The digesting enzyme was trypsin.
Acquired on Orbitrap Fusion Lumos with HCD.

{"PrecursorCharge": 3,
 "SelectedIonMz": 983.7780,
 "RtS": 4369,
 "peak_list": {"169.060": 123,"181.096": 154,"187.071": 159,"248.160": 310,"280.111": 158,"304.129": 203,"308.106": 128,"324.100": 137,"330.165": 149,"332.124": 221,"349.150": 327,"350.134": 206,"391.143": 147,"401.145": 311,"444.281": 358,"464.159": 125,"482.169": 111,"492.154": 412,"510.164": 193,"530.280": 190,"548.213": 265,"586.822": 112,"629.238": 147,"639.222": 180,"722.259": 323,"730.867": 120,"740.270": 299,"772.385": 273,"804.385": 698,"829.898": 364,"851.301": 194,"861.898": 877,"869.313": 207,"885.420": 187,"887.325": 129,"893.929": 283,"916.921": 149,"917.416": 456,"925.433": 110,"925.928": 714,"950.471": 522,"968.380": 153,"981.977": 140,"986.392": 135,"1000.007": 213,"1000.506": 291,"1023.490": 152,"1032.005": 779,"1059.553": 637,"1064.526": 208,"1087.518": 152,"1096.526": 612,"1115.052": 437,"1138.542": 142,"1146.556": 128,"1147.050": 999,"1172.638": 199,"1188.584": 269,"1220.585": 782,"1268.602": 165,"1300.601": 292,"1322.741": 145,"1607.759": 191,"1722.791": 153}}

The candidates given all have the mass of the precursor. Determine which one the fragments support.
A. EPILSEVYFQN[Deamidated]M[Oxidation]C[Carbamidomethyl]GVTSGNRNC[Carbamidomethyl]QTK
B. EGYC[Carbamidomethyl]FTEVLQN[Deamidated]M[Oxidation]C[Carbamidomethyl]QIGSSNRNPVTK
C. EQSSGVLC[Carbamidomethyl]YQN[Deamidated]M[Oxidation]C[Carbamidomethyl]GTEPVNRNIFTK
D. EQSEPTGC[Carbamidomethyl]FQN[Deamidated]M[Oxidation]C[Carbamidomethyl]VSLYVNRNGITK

Choice B (EGYC[Carbamidomethyl]FTEVLQN[Deamidated]M[Oxidation]C[Carbamidomethyl]QIGSSNRNPVTK). For the b and y ions, the match counts are 1 for A, 22 for B, 1 for C and 1 for D.

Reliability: 99%
Ions assigned: y2 248.16, y4 444.28, y10 1059.55, y10(2+) 530.28, y11 1172.64, y11(2+) 586.82, y13(2+) 730.87, y14 1607.76, y14(2+) 804.39, y15 1722.79, y15(2+) 861.90, y16(2+) 925.93, y18(2+) 1032.01, y19(2+) 1096.53, y20(2+) 1147.05, y21(2+) 1220.59, y22(2+) 1300.60, b2 187.07, b3 350.13, b4 510.16, b7 887.33, b8 986.39, y14-64(2+) 772.39, y15-64(2+) 829.90, y16-64(2+) 893.93, y16-18(2+) 916.92, y16-17(2+) 917.42, y18-64(2+) 1000.01, y18-17(2+) 1023.49, y19-64(2+) 1064.53, y19-18(2+) 1087.52, y20-64(2+) 1115.05, y20-17(2+) 1138.54, y21-64(2+) 1188.58, y22-64(2+) 1268.60, b2-18 169.06, b3-18 332.12, b4-18 492.15, b5-18 639.22, b6-18 740.27, b7-18 869.31, b8-18 968.38, a4 482.17, int(C[Carbamidomethyl]F-28) 280.11, int(C[Carbamidomethyl]F) 308.11, int(YC[Carbamidomethyl]) 324.10, int(TEV) 330.17, y18-64(2+) iso1 1000.51